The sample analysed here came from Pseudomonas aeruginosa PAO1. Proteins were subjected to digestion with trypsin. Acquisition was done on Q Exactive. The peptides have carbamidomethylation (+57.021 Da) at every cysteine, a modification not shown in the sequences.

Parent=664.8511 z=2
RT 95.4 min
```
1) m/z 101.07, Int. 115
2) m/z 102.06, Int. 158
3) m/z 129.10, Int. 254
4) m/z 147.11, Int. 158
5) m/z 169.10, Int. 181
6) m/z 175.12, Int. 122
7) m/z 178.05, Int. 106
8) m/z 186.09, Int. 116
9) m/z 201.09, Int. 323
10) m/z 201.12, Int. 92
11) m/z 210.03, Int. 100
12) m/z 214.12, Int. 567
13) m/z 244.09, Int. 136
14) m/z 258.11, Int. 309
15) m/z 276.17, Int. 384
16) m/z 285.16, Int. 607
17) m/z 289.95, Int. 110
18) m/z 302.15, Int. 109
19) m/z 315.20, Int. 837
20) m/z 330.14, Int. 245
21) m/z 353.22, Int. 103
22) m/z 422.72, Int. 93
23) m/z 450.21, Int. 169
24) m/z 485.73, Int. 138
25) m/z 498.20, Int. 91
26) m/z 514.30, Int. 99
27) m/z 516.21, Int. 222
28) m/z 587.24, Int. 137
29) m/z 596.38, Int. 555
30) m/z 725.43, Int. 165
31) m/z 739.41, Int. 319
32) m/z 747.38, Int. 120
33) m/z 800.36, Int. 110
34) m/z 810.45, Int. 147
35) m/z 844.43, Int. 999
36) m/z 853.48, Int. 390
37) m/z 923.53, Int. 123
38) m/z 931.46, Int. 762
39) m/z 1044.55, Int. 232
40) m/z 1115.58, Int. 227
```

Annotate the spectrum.
175.12 y1 +R | 276.17 y2 +T | 747.38 y6 | 844.43 y7 +P | 422.72 y7++ | 931.46 y8 +S | 1044.55 y9 +L | 1115.58 y10 +A | 214.12 b2 +VN | 285.16 b3 +A | 186.09 internal-NA | 201.12 internal-LS

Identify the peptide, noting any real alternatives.
VNALSPGWIDTR
Estimated probability: 99%

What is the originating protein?
Uncharacterized oxidoreductase PA3106 (PA3106, Q51576), residues 181 to 192.

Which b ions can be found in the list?
b2 and b3.

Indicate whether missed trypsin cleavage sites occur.
No site was missed.

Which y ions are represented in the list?
y1, y2, y6, y7, y8, y9 and y10.